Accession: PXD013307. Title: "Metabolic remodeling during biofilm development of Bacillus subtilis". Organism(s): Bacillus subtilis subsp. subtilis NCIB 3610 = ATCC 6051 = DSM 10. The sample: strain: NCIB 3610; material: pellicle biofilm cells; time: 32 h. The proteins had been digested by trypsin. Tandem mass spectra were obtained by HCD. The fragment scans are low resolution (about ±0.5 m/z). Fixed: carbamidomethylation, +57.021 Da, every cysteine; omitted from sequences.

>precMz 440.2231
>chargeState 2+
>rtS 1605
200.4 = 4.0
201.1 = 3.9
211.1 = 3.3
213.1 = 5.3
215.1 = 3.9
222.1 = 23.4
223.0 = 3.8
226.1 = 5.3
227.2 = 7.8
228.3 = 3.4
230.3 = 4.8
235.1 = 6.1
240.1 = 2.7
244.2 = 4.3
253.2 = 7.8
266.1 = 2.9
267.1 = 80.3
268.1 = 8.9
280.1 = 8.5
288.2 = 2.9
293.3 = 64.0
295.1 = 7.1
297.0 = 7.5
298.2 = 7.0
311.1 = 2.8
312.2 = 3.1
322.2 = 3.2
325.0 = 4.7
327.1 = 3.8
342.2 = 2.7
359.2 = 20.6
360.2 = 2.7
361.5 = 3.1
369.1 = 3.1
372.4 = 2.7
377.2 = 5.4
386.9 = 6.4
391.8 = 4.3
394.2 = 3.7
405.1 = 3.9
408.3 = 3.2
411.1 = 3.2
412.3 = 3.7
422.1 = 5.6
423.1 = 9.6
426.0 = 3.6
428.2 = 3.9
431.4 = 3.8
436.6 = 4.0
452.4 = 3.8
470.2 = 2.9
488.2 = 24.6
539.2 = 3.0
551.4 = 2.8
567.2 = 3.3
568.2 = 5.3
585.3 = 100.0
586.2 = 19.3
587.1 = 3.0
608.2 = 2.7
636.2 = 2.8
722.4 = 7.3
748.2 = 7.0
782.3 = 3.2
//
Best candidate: MYPEAIR
Probability: 0.98
Modified residues: none | Molecular formula: C39H62N10O11S | Error: -0.4 ppm | Intensity explained: 56% | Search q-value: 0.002 | Measured neutral mass: 878.432 Da | Order not fixed by the main ion series: M1-Y2, I6-R7
Ions assigned: {"y2": 288.2, "y3": 359.2, "y4": 488.2, "y5": 585.3, "y5++": 293.3, "b2": 295.1, "y3-NH3": 342.2, "y4-H2O": 470.2, "a2": 267.1, "y3 M+1": 360.2, "y5 M+1": 586.2}